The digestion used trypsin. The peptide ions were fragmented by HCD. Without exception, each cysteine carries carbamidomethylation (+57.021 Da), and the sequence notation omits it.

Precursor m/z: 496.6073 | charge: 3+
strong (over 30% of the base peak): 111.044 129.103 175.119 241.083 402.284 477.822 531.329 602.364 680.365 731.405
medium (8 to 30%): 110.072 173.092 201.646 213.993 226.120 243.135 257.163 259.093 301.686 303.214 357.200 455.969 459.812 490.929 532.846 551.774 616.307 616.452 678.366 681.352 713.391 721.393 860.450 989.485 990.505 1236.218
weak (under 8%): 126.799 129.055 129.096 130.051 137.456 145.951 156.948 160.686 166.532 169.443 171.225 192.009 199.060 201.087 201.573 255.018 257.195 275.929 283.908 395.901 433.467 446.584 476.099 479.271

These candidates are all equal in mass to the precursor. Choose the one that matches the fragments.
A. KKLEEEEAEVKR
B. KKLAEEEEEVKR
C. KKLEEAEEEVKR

A, KKLEEEEAEVKR.

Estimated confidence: 0.99
Ions assigned: 175.119 is y1, 303.214 is y2, 402.284 is y3, 201.646 is y3++, 531.329 is y4, 602.364 is y5, 301.686 is y5++, 731.405 is y6, 860.450 is y7, 989.485 is y8, 616.307 is y10++, 680.365 is y11++, 257.195 is b2, 129.103 is b2++, 257.163 is y4-H2O++, 713.391 is y6-H2O, 357.200 is y6-H2O++, 490.929 is p-NH3+++, 173.092 is int EA-CO, 201.087 is int EA, 241.083 is int EE-H2O, 243.135 is int LE, 259.093 is int EE